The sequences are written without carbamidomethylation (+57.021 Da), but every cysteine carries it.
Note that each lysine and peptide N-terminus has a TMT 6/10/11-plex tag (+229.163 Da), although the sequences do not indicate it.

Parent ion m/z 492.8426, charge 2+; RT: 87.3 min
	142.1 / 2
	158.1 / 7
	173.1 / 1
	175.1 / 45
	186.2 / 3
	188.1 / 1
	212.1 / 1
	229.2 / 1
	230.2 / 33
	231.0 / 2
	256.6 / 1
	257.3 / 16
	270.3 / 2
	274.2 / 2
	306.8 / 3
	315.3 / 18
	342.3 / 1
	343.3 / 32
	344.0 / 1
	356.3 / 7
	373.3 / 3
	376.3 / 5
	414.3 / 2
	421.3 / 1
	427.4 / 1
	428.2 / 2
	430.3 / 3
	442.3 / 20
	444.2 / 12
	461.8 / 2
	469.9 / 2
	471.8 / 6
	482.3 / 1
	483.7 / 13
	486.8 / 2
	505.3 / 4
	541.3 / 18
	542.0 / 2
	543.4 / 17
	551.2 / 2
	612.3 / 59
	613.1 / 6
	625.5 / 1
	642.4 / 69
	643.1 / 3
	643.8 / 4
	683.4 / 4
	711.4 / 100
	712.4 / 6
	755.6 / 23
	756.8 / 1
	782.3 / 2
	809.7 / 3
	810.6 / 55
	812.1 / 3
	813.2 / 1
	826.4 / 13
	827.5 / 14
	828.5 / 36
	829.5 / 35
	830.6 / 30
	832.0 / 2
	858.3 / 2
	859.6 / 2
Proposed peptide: IVVAVVR - 0.99
Modifications: only the fixed ones
Molecular formula: C43[13C]4H86N11[15N]O10
Monoisotopic mass: 983.6694 Da
Precursor mass error: +1.2 ppm
Share of listed intensity explained: 64%
Bond coverage: 6 of 6
Protein: Malic enzyme (PAPYR_8487, A0ABQ8UD51)
Residues: 446-452
Organism: Paratrimastix pyriformis
Peak annotations: 711.4 (b5); 642.4 (y6); 612.3 (b4); 810.6 (b6); 175.1 (y1); 343.3 (b1); 442.3 (b2); 541.3 (b3); 315.3 (a1); 543.4 (y5); 257.3 (y2-NH3); 483.7 (prec-H2O++); 444.2 (y4); 158.1 (y1-NH3); 712.4 (b5 M+1); 683.4 (a5); 373.3 (y3); 414.3 (a2)

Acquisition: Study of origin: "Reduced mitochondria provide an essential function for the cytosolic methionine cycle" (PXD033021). Sample species: Paratrimastix pyriformis. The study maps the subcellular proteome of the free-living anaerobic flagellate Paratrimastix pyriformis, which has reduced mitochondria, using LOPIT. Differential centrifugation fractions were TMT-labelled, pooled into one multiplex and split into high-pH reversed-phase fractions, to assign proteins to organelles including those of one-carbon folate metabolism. Proteolysis: trypsin. Fragmentation was carried out by CID, with Orbitrap Fusion as the instrument. Expect fragment mass errors of up to 0.5 m/z.